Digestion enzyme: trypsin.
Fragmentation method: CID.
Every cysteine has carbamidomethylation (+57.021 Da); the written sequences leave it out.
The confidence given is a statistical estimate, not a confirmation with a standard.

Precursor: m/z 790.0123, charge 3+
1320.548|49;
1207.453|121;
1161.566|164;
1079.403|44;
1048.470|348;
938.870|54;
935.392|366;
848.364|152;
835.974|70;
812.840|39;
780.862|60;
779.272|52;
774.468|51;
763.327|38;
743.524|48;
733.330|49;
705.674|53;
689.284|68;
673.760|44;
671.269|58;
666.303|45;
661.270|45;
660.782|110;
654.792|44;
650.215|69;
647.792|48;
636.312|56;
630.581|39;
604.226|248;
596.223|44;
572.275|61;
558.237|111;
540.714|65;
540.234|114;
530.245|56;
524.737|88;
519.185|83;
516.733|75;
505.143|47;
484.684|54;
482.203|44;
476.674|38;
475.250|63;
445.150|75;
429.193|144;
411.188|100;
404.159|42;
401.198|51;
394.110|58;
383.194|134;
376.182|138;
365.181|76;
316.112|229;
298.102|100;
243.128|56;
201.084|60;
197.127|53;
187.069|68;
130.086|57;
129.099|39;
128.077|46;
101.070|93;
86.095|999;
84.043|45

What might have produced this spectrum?
EGEIEMDM[+15.9949]QQILSDEEVNDK
Assignment confidence: 95%

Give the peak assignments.
376.182 y3+, 475.250 y4+, 733.330 y6+, 848.364 y7+, 935.392 y8+, 1048.470 y9+, 524.737 y9++, 1161.566 y10+, 187.069 b2+, 316.112 b3+, 429.193 b4+, 558.237 b5+, 689.284 b6+, 1079.403 b9+, 1207.453 b10+, 1320.548 b11+, 130.086 y1-NH3+, 572.275 y10-H2O++, 636.312 y11-H2O++, 298.102 b3-H2O+, 411.188 b4-H2O+, 540.234 b5-H2O+, 671.269 b6-H2O+, 401.198 a4+, 530.245 a5+, 394.110 MDM[+15.9949] internal, 404.159 M[+15.9949]QQ internal, 519.185 DM[+15.9949]QQ internal, 84.043 imm E-H2O, 86.095 imm L/I, 101.070 imm Q

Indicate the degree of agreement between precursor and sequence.
Error in ppm: +2.4 (calculated m/z 790.0104).

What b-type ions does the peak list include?
b2, b3, b4, b5, b6, b9, b10 and b11.

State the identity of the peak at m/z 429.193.
The ion b4+ gives the peak at m/z 429.193; it corresponds to the first 4 residues (EGEI), charge 1+.